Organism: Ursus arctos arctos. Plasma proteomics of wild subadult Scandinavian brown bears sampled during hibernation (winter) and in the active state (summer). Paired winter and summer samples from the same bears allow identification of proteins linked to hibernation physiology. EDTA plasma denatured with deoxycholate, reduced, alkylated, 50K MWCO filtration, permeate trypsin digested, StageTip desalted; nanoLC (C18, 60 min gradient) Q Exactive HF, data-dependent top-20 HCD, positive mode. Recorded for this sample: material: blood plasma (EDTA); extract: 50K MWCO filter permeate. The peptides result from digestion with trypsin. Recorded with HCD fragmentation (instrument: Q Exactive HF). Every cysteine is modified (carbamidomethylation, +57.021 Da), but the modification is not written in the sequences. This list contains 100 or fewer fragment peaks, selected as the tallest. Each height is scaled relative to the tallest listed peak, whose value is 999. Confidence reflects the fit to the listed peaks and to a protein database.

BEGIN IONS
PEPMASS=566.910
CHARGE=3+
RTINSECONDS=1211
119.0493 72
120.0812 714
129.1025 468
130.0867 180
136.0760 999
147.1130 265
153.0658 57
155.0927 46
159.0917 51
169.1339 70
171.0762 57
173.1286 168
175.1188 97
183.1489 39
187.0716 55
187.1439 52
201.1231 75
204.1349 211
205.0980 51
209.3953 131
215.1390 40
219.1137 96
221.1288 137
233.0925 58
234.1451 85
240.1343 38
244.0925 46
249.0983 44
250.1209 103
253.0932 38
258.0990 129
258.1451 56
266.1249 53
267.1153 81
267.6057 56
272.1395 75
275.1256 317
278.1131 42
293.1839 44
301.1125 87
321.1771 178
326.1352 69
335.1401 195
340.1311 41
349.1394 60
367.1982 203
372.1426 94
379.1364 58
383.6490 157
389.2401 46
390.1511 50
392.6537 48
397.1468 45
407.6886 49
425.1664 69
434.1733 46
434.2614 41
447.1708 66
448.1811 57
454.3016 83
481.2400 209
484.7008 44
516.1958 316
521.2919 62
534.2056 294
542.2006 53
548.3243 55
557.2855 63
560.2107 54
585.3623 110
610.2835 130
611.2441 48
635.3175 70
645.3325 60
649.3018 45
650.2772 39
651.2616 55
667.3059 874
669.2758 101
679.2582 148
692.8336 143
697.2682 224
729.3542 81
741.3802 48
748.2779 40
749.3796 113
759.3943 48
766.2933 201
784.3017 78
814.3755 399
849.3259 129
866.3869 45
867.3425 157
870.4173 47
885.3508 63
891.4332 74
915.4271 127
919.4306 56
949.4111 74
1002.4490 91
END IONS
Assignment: HHDGSYSTFGENYGK, 0.99
Mods: none
Calculated monoisotopic mass: 1697.7070 Da
Bond coverage: 13 of 14
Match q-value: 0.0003
Measured neutral mass: 1697.708 Da
Order not fixed by the main ion series: none
Ion assignments: 147.1130 is y1 | 204.1349 is y2 | 367.1982 is y3 | 481.2400 is y4 | 610.2835 is y5 | 667.3059 is y6 | 814.3755 is y7 | 407.6886 is y7 2+ | 915.4271 is y8 | 1002.4490 is y9 | 275.1256 is b2 | 390.1511 is b3 | 447.1708 is b4 | 534.2056 is b5 | 267.6057 is b5 2+ | 697.2682 is b6 | 349.1394 is b6 2+ | 784.3017 is b7 | 392.6537 is b7 2+ | 885.3508 is b8 | 129.1025 is y1-H2O | 130.0867 is y1-NH3 | 649.3018 is y6-H2O | 650.2772 is y6-NH3 | 372.1426 is b3-H2O | 516.1958 is b5-H2O | 679.2582 is b6-H2O | 340.1311 is b6-H2O 2+ | 766.2933 is b7-H2O | 383.6490 is b7-H2O 2+ | 867.3425 is b8-H2O | 434.1733 is b8-H2O 2+ | 669.2758 is a6 | 187.0716 is internal GE | 205.0980 is internal FG | 244.0925 is internal EN | 250.1209 is internal NY-CO | 253.0932 is internal HD | 278.1131 is internal NY | 301.1125 is internal GEN | 397.1468 is internal HDGS | 448.1811 is internal FGEN | 120.0812 is Imm-F | 136.0760 is Imm-Y